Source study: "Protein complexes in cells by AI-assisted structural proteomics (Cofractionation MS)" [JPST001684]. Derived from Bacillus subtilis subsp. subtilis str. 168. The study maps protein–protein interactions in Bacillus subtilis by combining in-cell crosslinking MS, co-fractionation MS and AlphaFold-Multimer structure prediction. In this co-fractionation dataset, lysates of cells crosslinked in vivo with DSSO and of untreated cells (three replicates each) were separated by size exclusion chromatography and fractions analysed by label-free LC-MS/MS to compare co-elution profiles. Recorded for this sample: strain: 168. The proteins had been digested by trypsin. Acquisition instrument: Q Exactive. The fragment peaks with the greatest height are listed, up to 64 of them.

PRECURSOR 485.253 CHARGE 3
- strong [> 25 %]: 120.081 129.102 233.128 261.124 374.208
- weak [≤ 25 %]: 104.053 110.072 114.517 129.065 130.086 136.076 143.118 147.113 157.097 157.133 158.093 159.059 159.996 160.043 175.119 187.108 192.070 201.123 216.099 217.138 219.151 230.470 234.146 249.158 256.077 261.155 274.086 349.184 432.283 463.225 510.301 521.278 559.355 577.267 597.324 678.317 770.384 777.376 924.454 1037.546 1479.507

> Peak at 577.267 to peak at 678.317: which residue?
The gap comes to 101.050. The residue that fits is threonine (T), residue mass 101.048.

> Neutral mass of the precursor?
1452.737 Da [(m/z − 1.00728) × 3].

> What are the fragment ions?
{"120.081": "imm. F", "129.102": "a(2)", "136.076": "imm. Y", "157.097": "b(2)", "158.093": "y(1)-NH3", "175.119": "y(1)", "201.123": "int VT", "216.099": "int TN", "233.128": "int PY-CO", "261.124": "int PY", "349.184": "y(3)", "374.208": "int PYL", "463.225": "y(4)", "521.278": "int PYLF", "577.267": "y(5)", "678.317": "y(6)", "777.376": "y(7)", "924.454": "y(8)", "1037.546": "y(9)"}

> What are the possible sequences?
GVPYLFVTNNSSR - 0.99

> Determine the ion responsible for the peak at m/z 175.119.
The peak at m/z 175.119 comes from y(1), that is, the last residue (R), charge 1+.

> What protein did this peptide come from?
5'-nucleotidase YutF (yutF, O32125), residues 36 to 48.

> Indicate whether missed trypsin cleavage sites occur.
No.